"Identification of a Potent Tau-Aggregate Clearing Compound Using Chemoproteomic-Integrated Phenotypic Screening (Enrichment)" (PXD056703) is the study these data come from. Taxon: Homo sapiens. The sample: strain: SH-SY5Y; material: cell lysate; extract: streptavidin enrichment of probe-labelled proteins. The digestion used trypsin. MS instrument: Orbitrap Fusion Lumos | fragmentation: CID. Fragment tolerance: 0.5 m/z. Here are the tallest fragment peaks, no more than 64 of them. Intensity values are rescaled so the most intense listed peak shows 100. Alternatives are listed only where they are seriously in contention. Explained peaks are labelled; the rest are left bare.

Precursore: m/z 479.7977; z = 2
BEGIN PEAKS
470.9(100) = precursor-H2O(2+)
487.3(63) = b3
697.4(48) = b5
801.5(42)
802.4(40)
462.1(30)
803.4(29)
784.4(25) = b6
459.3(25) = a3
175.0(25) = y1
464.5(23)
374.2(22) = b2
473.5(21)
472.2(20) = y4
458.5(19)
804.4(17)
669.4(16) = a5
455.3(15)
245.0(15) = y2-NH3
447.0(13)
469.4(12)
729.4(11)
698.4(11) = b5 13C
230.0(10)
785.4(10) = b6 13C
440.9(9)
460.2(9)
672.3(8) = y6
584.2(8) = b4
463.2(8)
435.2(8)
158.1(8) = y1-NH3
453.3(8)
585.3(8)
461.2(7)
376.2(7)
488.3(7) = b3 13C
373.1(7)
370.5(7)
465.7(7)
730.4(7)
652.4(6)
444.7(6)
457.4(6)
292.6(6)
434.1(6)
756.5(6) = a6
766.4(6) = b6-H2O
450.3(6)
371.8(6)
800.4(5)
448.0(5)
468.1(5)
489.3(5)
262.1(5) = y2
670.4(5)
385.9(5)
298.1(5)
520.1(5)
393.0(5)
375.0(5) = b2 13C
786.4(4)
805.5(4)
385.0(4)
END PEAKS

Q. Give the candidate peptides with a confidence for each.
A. {"[+229.1629]-GSIPISR": "99%"}